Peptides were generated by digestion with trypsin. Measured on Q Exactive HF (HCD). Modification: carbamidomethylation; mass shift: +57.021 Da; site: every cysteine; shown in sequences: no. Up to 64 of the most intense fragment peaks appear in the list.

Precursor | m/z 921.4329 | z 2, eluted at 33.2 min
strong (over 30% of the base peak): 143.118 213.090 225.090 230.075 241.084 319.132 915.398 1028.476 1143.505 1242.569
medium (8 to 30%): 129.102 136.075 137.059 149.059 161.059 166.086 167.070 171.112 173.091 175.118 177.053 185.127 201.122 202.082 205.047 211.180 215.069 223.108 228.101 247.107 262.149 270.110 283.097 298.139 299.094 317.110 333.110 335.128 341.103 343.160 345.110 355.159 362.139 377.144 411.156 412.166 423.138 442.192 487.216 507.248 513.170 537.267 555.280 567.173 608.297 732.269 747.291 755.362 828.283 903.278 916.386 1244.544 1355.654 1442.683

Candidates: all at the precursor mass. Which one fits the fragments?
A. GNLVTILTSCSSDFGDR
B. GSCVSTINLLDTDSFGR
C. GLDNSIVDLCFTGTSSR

GLDNSIVDLCFTGTSSR, option C. Matching the b and y ions to the spectrum gives 2 for A, 1 for B and 13 for C.

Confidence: 99%
Ion assignments: a_2 143.12; b_2 171.11; y_1 175.12; y_2 262.15; int(DNS-H2O) 299.09; int(DNS) 317.11; int(LDN) 343.16; b_5 487.22; y_5 507.25; y_6 608.30; y_7 755.36; y_8 915.40; y_9 1028.48; y_10 1143.51; y_11 1242.57; y_12 1355.65; y_13 1442.68